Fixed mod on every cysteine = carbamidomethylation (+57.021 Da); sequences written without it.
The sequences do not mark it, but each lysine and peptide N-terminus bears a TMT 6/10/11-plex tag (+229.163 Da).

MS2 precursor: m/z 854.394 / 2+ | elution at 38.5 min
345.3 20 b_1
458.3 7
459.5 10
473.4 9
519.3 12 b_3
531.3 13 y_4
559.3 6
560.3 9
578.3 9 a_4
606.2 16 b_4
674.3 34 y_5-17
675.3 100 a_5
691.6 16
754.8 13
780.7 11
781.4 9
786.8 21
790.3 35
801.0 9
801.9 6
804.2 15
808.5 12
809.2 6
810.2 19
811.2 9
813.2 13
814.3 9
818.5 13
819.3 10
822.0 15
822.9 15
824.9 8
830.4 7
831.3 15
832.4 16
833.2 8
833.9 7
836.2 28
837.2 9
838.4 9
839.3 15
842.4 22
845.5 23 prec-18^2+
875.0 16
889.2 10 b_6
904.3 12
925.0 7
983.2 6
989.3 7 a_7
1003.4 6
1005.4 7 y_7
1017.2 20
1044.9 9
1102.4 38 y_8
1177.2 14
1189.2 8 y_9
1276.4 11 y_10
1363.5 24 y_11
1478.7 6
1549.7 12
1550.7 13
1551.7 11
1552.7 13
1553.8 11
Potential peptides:
#1 DSSSPWQCPVCR (prob. 99%)
Modified residues: only the fixed ones | Matched intensity: 36% | Bond coverage: 7 of 11 | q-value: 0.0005 | Protein: Zinc finger MYND domain-containing protein 11 (ZMYND11, Q15326) | Residues: 135-146 | Organism: Homo sapiens

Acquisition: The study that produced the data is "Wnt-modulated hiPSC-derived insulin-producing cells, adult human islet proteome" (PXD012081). Species sampled: Homo sapiens. The sample: run type: fraction series; material: hiPSC-derived pancreatic endocrine cells and adult pancreatic islets (mixed in TMT pool); extract: basic pH reversed-phase peptide fraction. Proteins were cut into peptides with trypsin. Which instrument and fragmentation? Orbitrap Fusion and CID. MS2 resolution: low (0.5 m/z tolerance).